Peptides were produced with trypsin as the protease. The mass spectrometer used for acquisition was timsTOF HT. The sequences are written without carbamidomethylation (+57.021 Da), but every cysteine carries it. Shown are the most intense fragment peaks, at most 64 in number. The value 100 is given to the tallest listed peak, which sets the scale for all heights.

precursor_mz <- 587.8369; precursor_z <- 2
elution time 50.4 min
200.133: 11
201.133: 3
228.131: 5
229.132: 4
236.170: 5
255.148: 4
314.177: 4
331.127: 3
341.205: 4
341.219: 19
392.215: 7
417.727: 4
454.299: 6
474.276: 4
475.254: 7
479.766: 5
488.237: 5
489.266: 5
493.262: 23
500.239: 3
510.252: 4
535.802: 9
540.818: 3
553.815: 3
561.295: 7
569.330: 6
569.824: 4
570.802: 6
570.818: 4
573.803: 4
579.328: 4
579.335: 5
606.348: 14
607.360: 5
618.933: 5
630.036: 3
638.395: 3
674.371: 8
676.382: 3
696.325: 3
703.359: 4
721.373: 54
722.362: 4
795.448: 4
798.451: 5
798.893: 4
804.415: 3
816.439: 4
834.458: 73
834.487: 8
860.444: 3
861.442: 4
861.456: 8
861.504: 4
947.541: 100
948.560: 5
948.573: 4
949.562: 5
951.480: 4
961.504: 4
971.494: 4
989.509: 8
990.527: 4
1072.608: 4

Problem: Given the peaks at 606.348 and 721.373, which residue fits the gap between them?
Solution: Spacing 115.025 -> aspartate (D), residue mass 115.027.

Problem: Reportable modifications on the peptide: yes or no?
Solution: No, none.

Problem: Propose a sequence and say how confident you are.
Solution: NLLLDLTGTSK (0.99)

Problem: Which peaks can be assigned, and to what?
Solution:
b2	228.131
b3	341.219
y4	392.215
y8++	417.727
b4	454.299
y9++	474.276
y5-H2O	475.254
y5	493.262
b5	569.330
precursor-NH3++	579.328
y6	606.348
y7-H2O	703.359
y7	721.373
y8-H2O	816.439
y8	834.458
y9	947.541

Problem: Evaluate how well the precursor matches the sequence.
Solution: Calculated m/z 587.8375 implies an error of -1.1 ppm.

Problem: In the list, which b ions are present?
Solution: b2, b3, b4 and b5.

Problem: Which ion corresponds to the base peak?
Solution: The ion y9 accounts for m/z 947.541: the last 9 residues (LLDLTGTSK), charge 1+.